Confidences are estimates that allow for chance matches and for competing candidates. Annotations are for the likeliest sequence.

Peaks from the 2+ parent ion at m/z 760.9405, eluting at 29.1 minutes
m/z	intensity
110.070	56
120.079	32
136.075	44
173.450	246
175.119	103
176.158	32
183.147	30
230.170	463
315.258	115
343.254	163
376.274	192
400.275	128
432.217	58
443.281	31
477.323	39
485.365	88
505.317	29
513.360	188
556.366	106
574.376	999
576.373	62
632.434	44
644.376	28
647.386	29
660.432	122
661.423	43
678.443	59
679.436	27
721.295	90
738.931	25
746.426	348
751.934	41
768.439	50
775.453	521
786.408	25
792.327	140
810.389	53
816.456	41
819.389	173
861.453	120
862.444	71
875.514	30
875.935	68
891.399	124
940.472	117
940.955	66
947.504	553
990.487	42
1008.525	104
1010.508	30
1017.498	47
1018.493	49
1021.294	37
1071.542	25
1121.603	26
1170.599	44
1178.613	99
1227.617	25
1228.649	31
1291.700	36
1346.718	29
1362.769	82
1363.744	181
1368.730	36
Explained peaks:
- 376.274: y1+ +K[+229.1629]
- 477.323: y2+ +T
- 574.376: y3+ +P
- 746.426: y5+ +GD
- 861.453: y6+ +N[+0.9840]
- 1008.525: y7+ +F
- 1121.603: y8+ +L
- 1178.613: y9+ +G
- 343.254: b1+ +[+229.1629]-L
- 400.275: b2+ +G
- 513.360: b3+ +L
- 660.432: b4+ +F
- 775.453: b5+ +N[+0.9840]
- 947.504: b7+ +GD
- 556.366: y3-H2O+
- 315.258: a1+
- 485.365: a3+
- 632.434: a4+
- 751.934: precursor-H2O++
- 120.079: immonium F
- 230.170: whole tag
Peptide candidates:
1. [+229.1629]-LGLFN[+0.9840]GDPTK[+229.1629], 99%
PTMs: a TMT 6/10/11-plex tag on the N-terminus, deamidation on N5 and a TMT 6/10/11-plex tag on K10 | Molecular formula: C64[13C]8H115N13[15N]2O20 | Precursor mass error: +0.8 ppm | Share of listed intensity explained: 63% | Backbone bonds with an ion: 8 of 9 | Residues whose order the peaks leave open: G6-D7

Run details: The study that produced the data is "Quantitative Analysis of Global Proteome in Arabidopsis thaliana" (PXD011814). The sample under study is from Arabidopsis thaliana. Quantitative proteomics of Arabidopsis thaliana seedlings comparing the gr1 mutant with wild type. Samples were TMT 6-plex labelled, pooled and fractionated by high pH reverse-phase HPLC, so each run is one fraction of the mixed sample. Recorded for this sample: material: seedling. Protein cleavage by trypsin. Fragmentation was carried out by HCD, with Q Exactive as the instrument.